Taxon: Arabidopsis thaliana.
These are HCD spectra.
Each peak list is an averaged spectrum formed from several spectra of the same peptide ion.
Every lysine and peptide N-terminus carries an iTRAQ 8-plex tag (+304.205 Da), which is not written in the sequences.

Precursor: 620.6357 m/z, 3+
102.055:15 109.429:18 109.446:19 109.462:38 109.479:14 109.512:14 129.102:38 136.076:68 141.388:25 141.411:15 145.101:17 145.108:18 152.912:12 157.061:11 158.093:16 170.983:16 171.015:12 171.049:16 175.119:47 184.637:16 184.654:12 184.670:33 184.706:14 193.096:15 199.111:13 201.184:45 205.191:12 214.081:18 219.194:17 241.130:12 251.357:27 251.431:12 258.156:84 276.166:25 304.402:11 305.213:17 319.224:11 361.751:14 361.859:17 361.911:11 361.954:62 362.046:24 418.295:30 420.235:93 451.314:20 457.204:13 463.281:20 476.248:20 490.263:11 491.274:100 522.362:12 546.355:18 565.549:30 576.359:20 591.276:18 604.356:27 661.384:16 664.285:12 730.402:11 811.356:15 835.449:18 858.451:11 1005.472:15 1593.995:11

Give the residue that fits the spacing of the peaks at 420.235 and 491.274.
Difference 71.039, in line with alanine (A) (residue mass 71.037).

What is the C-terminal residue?
R, that is, arginine.

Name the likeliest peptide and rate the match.
DAISSGVDGYDAETR [confident, 99%]

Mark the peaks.
491.274 -> b2, 420.235 -> b1, 258.156 -> y2-H2O, 136.076 -> immonium Y, 175.119 -> y1, 604.356 -> b3, 276.166 -> y2, 576.359 -> a3, 476.248 -> y4, 463.281 -> a2, 591.276 -> y5, 835.449 -> b6, 305.213 -> intact tag, 158.093 -> y1-NH3, 811.356 -> y7, 102.055 -> immonium E

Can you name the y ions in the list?
y1, y2, y4, y5 and y7.

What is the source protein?
Protein TIC110, chloroplastic (TIC110, Q8LPR9), residues 572 to 586.

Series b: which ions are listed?
b1, b2, b3 and b6.